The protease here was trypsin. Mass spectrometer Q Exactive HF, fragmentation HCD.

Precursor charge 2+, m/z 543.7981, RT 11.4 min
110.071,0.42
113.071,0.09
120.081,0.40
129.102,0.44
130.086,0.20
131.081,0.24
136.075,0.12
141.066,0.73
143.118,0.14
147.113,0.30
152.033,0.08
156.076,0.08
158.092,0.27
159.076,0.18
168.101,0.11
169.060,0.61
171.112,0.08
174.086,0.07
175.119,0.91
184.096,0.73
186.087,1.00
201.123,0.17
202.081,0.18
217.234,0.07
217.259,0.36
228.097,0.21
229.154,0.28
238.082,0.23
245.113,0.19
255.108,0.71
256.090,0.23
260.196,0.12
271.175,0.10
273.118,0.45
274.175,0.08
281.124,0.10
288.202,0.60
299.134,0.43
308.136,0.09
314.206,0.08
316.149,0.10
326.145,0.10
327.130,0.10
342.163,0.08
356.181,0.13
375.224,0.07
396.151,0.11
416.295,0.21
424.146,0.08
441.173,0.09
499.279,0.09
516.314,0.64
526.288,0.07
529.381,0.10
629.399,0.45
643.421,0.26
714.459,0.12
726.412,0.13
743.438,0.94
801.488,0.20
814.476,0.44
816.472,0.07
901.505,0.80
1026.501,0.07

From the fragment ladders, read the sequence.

A neutral mass of 1085.582 Da follows from the precursor at m/z 543.7981 with charge 2+.

y series, read from the C-terminus, beginning at water plus a proton (19.018):
y1 175.119: +156.101 = R
y2 288.202: +113.083 = L/I
y? 516.314: +228.112 = a gap that may be D + L/I, or E + V, or M + P (this step gives no order)
y? 629.399: +113.085 = L/I
y? 743.438: +114.039 = N
y? 814.476: +71.038 = A
y? 901.505: +87.029 = S
Interval from the last y ion to the full peptide (MH+): 185.08 = a gap that may be A + N, or G + Q (this step gives no order)

b series, read from the N-terminus, beginning at a proton (1.007):
b2 186.087: +185.080 = a gap that may be A + N, or G + Q (this step gives no order)
b3 273.118: +87.031 = S

Partial sequence: <gap 185.080>SANL<gap 228.112>LR. Leu and Ile weigh the same, so both are written L.

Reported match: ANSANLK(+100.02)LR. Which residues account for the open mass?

- AN: calculated 185.080, observed 185.080
- K(+100.02): calculated 228.111, observed 228.112
Total: 1085.583 Da calculated, 1085.582 Da from the precursor.

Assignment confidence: 99%
Assignments: b2 = 186.087, y5 = 743.438, y1 = 175.119, y7 = 901.505, SA-H2O internal = 141.066, b3-H2O = 255.108, y3 = 516.314, b2-NH3 = 169.060, y2 = 288.202, y4 = 629.399, b3 = 273.118, y6 = 814.476, a2 = 158.092, SA-CO internal = 131.081, b3-NH3 = 256.090, NS internal = 202.081, SA internal = 159.076, y5-NH3 = 726.412, b4-H2O = 326.145, b4-NH3 = 327.130, y2-NH3 = 271.175, b5-NH3 = 441.173, NS-CO internal = 174.086